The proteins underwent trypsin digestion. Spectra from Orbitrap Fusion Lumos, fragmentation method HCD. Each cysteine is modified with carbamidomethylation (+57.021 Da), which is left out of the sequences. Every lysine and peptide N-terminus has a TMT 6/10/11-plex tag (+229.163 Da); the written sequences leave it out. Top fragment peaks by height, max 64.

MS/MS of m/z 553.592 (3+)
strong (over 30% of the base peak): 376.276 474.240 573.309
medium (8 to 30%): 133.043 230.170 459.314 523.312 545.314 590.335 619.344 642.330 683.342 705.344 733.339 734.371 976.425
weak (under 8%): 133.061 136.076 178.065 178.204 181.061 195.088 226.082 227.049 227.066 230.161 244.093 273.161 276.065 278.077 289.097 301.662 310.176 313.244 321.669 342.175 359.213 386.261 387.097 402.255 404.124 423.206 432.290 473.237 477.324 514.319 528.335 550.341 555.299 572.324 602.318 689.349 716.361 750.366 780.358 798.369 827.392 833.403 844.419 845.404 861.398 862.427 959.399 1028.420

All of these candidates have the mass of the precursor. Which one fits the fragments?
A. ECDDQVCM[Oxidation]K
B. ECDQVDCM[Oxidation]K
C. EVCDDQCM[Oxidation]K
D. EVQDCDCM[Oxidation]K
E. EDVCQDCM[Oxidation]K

Final answer: E, EDVCQDCM[Oxidation]K.

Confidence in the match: secure
Fragment ions:
* 376.276 = y(1)
* 523.312 = y(2)
* 683.342 = y(3)
* 342.175 = y(3)^2+
* 798.369 = y(4)
* 359.213 = b(1)
* 474.240 = b(2)
* 573.309 = b(3)
* 733.339 = b(4)
* 861.398 = b(5)
* 976.425 = b(6)
* 459.314 = y(2)-CH4SO
* 619.344 = y(3)-CH4SO
* 310.176 = y(3)-CH4SO^2+
* 734.371 = y(4)-CH4SO
* 780.358 = y(4)-H2O
* 862.427 = y(5)-CH4SO
* 555.299 = b(3)-H2O
* 959.399 = b(6)-NH3
* 545.314 = a(3)
* 705.344 = a(4)
* 833.403 = a(5)
* 244.093 = internal QD
* 276.065 = internal DC
* 289.097 = internal CQ
* 404.124 = internal CQD
* 133.043 = immonium C(cam)
* 230.170 = cleaved tag